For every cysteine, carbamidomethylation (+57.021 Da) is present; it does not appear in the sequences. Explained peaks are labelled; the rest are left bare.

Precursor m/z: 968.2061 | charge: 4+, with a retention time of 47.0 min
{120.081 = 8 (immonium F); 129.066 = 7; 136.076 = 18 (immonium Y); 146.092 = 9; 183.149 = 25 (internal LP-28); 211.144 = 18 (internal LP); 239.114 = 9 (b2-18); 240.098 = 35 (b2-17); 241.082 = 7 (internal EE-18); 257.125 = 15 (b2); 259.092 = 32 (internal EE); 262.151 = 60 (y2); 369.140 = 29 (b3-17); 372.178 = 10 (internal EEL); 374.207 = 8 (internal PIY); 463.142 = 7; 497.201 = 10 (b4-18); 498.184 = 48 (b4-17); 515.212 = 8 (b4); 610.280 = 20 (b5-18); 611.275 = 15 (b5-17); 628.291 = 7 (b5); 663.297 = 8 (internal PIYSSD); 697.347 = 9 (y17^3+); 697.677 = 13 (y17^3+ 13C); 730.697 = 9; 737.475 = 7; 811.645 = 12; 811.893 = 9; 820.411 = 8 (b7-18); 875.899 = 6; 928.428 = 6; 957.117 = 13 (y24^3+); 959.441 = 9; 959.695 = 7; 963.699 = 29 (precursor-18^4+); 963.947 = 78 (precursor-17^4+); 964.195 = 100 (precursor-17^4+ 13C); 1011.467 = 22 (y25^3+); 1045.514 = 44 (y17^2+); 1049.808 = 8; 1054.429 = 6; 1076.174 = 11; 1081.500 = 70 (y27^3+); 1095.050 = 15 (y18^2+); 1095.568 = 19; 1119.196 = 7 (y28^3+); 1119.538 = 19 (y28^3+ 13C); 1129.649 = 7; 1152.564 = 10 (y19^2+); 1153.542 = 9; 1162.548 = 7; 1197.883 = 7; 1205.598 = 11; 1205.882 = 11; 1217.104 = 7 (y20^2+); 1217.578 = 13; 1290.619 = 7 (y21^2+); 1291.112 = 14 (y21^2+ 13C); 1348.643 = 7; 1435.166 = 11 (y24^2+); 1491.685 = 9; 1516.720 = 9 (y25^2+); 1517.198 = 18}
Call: QQEELPIYSSDFEDVPNKSWQQTTFQNRPDSR
Confidence: good, 90%
Mods: none
Molecular formula: C168H249N47O59
Calculated mass: 3868.7929 Da
Protein: Histone-lysine N-methyltransferase SETD2 (SETD2, Q9BYW2)
Neutral mass: 3868.795 Da
Order not shown by the fragments: P6-I7, S9-D11, P16-D30, S31-R32

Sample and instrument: The sample analysed here came from Homo sapiens. Sample details: strain: HEK293T; medium: DMEM with 10% fetal calf serum and 2 mM glutamine; method: Q Exactive, HCD, label-free. Cleaved with trypsin. Method used for fragmentation: HCD.